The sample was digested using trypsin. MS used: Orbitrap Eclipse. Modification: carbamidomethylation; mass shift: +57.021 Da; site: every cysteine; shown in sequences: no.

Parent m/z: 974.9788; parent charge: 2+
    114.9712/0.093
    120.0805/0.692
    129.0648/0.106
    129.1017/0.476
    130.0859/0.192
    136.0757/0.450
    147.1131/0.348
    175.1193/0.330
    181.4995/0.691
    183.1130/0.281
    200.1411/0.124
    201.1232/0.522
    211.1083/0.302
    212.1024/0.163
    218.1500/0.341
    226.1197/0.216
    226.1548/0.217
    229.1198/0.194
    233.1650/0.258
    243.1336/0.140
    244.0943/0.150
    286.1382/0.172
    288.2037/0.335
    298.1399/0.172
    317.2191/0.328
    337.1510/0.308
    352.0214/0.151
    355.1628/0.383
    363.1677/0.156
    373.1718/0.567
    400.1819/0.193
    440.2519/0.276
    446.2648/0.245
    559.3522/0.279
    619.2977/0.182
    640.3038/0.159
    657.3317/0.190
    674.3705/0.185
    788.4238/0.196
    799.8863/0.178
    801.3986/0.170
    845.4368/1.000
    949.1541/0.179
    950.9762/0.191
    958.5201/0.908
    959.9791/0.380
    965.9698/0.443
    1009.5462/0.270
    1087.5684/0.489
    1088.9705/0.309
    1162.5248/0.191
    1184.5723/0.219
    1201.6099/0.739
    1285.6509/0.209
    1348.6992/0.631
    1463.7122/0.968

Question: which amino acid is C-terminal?
K = lysine.

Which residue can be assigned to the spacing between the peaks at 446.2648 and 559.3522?
That is a gap of 113.0874, so it matches leucine or isoleucine (L/I) (residue mass 113.0841).

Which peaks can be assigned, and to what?
147.1131 y1; 218.1500 y2; 317.2191 y3; 446.2648 y4; 559.3522 y5; 674.3705 y6; 788.4238 y7; 845.4368 y8; 958.5201 y9; 1087.5684 y10; 1201.6099 y11; 1348.6992 y12; 1463.7122 y13; 229.1198 b2; 373.1718 b4; 129.1017 y1-H2O; 130.0859 y1-NH3; 200.1411 y2-H2O; 1184.5723 y11-NH3; 211.1083 b2-H2O; 298.1399 b3-H2O; 355.1628 b4-H2O; 201.1232 a2; 965.9698 precursor-H2O(2+); 243.1336 internal EL; 244.0943 internal NE; 286.1382 internal GID; 400.1819 internal LGND; 120.0805 imm(F)

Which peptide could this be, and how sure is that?
EVSGIDFNELGNDLEVAK, 99%

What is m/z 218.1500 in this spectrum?
The peak at m/z 218.1500 is the ion y2, which here means the last 2 residues (AK), charge 1+.